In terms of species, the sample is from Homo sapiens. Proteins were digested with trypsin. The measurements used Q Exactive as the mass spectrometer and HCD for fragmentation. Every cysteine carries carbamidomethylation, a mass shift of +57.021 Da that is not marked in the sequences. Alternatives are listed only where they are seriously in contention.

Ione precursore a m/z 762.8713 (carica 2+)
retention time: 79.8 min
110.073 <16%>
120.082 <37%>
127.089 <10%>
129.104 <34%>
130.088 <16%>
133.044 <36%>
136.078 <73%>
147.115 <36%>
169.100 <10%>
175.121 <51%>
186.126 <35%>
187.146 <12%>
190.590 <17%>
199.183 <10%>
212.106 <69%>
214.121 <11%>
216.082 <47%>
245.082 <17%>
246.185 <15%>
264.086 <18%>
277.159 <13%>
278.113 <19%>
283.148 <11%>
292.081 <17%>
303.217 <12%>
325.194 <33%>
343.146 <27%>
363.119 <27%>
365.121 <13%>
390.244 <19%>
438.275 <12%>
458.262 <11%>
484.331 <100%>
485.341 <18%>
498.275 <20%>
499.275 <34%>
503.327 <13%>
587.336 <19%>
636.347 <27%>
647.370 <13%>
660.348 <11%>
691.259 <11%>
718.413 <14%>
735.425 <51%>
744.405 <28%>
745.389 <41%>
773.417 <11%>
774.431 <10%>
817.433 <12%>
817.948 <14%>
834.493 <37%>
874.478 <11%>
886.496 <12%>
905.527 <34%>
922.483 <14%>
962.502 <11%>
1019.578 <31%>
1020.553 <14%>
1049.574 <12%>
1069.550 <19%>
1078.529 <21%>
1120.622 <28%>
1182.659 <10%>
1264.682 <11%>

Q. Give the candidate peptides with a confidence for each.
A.
1. DECTNAVVNFLSR - confident

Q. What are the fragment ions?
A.
| m/z | ion |
|---|---|
| 175.121 | y1 |
| 636.347 | y5 |
| 735.425 | y6 |
| 834.493 | y7 |
| 905.527 | y8 |
| 1019.578 | y9 |
| 1120.622 | y10 |
| 245.082 | b2 |
| 120.082 | imm(F) |
| 133.044 | imm(C(cam)) |

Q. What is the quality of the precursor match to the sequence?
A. Referenced to the computed m/z of 762.8592, the error is +15.9 ppm.

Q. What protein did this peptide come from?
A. Enoyl-CoA delta isomerase 2 (ECI2, O75521), residues 378 to 390.